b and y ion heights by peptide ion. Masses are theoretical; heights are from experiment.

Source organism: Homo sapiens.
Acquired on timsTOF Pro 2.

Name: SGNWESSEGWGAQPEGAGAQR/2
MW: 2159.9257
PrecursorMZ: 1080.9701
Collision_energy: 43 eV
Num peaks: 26
374.2146 66 y3
431.2361 319 y4
445.1830 217 b4
502.2732 439 y5
559.2947 493 y6
574.2256 391 b5
661.2576 60 b6
688.3373 60 y7
748.2897 150 b7
785.3900 999 y8
877.3323 301 b8
913.4486 578 y9
934.3537 247 b9
984.4857 169 y10
1041.5072 319 y11
1120.4330 241 b10
1177.4545 132 b11
1227.5865 259 y12
1248.4916 66 b12
1284.6080 259 y13
1376.5502 337 b13
1413.6505 60 y14
1500.6826 66 y15
1587.7146 90 y16
1602.6455 289 b15
1659.6670 132 b16

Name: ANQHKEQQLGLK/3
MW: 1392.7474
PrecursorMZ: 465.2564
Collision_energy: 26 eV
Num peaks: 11
317.2183 773 y3
418.7041 879 b7++
430.3024 320 y4
451.2048 333 b4
472.2822 999 y8++
540.8116 946 y9++
558.3610 400 y5
661.8624 706 y11++
686.4196 533 y6
708.3423 160 b6
943.5571 280 y8

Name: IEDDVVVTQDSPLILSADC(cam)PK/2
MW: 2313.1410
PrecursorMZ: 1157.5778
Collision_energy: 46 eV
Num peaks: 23
358.1609 449 b3
404.1962 201 y3
473.1878 201 b4
519.2231 201 y4
572.2562 333 b5
590.2603 217 y5
671.3246 372 b6
677.2923 426 y6
770.3931 999 b7
790.3763 93 y7
871.4407 449 b8
903.4604 178 y8
999.4993 604 b9
1113.5973 186 y10
1114.5262 209 b10
1200.6293 697 y11
1201.5583 77 b11
1315.6562 558 y12
1411.6951 85 b13
1443.7148 77 y13
1524.7792 178 b14
1544.7625 201 y14
1643.8309 170 y15

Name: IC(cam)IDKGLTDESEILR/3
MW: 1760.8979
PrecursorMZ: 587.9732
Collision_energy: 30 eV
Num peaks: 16
274.1220 342 b2
288.2030 447 y2
387.2061 335 b3
401.2871 342 y3
530.3297 440 y4
617.3617 999 y5
630.8433 460 y11++
688.3568 66 y12++
744.8989 453 y13++
746.4043 453 y6
824.9142 309 y14++
861.4312 145 y7
962.4789 296 y8
1075.5630 177 y9
1132.5845 460 y10
1260.6794 85 y11